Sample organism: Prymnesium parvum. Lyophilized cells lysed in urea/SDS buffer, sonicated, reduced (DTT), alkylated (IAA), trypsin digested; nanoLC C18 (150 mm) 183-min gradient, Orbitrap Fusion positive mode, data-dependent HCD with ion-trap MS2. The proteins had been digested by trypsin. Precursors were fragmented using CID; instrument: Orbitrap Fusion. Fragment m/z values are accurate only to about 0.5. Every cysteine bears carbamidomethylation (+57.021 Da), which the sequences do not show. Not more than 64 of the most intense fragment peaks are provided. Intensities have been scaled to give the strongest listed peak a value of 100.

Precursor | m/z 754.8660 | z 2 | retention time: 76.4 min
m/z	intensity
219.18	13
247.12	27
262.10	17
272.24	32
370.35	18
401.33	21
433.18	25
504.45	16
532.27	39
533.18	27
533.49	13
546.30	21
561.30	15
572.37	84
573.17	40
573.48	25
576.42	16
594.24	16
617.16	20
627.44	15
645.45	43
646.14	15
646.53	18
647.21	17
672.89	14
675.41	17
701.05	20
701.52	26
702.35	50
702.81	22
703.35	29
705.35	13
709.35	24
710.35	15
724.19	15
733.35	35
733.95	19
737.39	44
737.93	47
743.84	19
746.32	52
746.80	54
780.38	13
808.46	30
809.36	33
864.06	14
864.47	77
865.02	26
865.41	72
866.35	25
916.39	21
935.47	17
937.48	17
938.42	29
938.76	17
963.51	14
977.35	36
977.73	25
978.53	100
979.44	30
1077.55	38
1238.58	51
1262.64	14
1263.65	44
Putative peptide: FVGEVLYEGNEPR
Confidence: 99%
Molecular formula: C68H101N17O22; Calculated monoisotopic mass: 1507.7307 Da; Precursor mass error: -8.8 ppm; Explained intensity: 31%; Bond coverage: 8 of 12; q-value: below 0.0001; Neutral mass: 1507.717 Da; Order not fixed by the main ion series: F1-V2, G3-E4, G9-N10, P12-R13
Explained peaks: 219.18: a2, 247.12: b2, 272.24: y2, 401.33: y3, 433.18: b4, 532.27: b5, 572.37: y5, 573.17: y5 M+1, 627.44: b6-H2O, 645.45: b6, 746.32: parent-H2O(2+), 808.46: b7, 864.47: y7, 937.48: b8, 977.35: y8, 1262.64: y11